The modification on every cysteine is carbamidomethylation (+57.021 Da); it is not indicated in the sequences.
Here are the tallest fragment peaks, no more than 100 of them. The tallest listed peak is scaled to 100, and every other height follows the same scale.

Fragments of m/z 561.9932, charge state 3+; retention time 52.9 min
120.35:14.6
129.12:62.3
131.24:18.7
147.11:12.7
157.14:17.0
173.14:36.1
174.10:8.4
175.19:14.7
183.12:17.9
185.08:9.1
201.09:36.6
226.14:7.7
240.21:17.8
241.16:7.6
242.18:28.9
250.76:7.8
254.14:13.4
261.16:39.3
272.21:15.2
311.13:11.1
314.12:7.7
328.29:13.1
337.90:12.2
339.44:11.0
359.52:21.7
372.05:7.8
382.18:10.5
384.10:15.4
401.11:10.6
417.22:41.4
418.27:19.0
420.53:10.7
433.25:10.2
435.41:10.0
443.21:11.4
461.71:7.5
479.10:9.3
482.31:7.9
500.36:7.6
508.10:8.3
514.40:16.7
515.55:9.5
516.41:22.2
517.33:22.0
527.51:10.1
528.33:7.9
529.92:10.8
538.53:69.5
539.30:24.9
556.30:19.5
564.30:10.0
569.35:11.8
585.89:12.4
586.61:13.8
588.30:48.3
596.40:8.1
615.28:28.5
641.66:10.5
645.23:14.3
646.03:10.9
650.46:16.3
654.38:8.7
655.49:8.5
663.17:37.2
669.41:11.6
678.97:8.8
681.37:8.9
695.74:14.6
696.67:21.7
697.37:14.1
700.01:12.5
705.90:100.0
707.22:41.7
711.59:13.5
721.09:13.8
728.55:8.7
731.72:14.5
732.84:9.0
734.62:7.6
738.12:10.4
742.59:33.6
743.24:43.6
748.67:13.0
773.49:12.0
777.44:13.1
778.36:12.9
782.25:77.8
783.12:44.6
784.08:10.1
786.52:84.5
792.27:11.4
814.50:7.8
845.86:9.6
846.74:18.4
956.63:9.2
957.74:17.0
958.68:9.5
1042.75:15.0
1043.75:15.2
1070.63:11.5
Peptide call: ISAIEKGEQIVVGVNK
Confidence: 99%
Calculated monoisotopic mass: 1682.9567 Da; Error: +0.6 ppm; Backbone bonds with an ion: 11 of 15; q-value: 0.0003; Measured neutral mass: 1682.958 Da
Marked peaks:
129.12 → y1-H2O+
131.24 → y2++
147.11 → y1+
173.14 → a2+
183.12 → b2-H2O+
201.09 → b2+
254.14 → b3-H2O+
261.16 → y2+
272.21 → b3+
417.22 → y4+
516.41 → y5+
556.30 → prec-H2O+++
585.89 → y11++
615.28 → y6+
650.46 → y12++
663.17 → b13++
681.37 → b7-H2O+
707.22 → y13++
728.55 → y7+
742.59 → y14++

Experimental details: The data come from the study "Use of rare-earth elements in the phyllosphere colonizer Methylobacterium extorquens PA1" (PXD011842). Biological source: Methylorubrum extorquens PA1. Experimental condition: strain: PA1; material: bacterial cells. Protein cleavage by trypsin. Run on Orbitrap Fusion, fragmented with HCD. MS2 resolution: low (0.5 m/z tolerance).